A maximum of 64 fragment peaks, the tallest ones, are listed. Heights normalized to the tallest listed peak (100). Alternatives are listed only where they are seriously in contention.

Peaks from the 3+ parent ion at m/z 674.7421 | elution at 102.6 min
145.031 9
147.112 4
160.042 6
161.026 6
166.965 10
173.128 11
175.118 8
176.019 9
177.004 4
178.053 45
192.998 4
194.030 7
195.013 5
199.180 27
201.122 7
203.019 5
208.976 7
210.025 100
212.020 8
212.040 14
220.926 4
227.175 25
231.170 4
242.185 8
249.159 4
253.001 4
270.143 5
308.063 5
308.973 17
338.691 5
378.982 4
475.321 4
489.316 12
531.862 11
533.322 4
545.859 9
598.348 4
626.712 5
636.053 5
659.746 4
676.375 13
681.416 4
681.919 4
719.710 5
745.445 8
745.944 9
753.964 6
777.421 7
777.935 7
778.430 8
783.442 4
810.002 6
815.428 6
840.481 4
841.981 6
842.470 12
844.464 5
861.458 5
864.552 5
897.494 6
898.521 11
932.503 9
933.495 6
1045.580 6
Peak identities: 231.170 y2, 533.322 y5, 861.458 y8, 932.503 y9, 1045.580 y10, 777.935 y14(2+), 841.981 y15(2+), 898.521 y16(2+), 227.175 b2, 489.316 b8(2+), 545.859 b9(2+), 681.416 b12(2+), 745.445 b13(2+), 199.180 a2, 681.919 b12(2+) isotope, 745.944 b13(2+) isotope, 778.430 y14(2+) isotope
Top candidate: ILLKKFPHLAEAQKSSLV
Match confidence: 99%
Close rivals: none found
Bond coverage: 9 of 17
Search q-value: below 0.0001
Protein match: Large ribosomal subunit protein uL29m (MRPL47, Q9HD33)
Location: 233-250
Organism: Homo sapiens
Measured neutral mass: 2021.204 Da
Order taken from the database: K5-H8, E11-A12, K14-S16, L17-V18

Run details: Organisms in this study: Homo sapiens and Mus musculus. The digestion used trypsin. Data were collected on Q Exactive.